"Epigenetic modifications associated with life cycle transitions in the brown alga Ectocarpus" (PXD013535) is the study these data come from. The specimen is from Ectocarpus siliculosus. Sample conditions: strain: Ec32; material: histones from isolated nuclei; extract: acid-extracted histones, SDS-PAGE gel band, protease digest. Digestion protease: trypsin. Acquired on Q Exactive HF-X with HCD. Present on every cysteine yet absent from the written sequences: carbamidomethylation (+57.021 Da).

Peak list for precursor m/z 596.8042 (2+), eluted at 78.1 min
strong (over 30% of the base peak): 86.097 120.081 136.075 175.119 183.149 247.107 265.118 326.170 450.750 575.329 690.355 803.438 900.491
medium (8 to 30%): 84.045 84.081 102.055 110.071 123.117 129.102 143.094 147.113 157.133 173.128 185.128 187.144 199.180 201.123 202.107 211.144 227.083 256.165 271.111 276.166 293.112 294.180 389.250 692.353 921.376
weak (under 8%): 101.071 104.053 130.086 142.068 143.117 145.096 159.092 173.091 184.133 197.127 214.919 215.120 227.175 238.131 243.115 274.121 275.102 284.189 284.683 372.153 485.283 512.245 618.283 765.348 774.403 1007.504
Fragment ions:
y1+ +R: 175.119
y2+ +T: 276.166
y3+ +I: 389.250
y4+ +W: 575.329
y5+ +D: 690.355
y6+ +L: 803.438
y7+ +P: 900.491
y7++: 450.750
b2+ +EY: 293.112
b2-H2O+: 275.102
b3-H2O+: 372.153
a1+: 102.055
a2+: 265.118
int PL-CO: 183.149
int PL: 211.144
int PLD: 326.170
int PLDW: 512.245
imm. E-H2O: 84.045
imm. L/I: 86.097
imm. Y: 136.075
imm. W: 159.092
Match: EYPLDWITR (99%)
Mods: none | Formula: C56H81N13O16 | Explained intensity: 62% | Backbone bonds with an ion: 7 of 8 | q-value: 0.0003 | Organism: Ectocarpus siliculosus | Observed mass: 1191.594 Da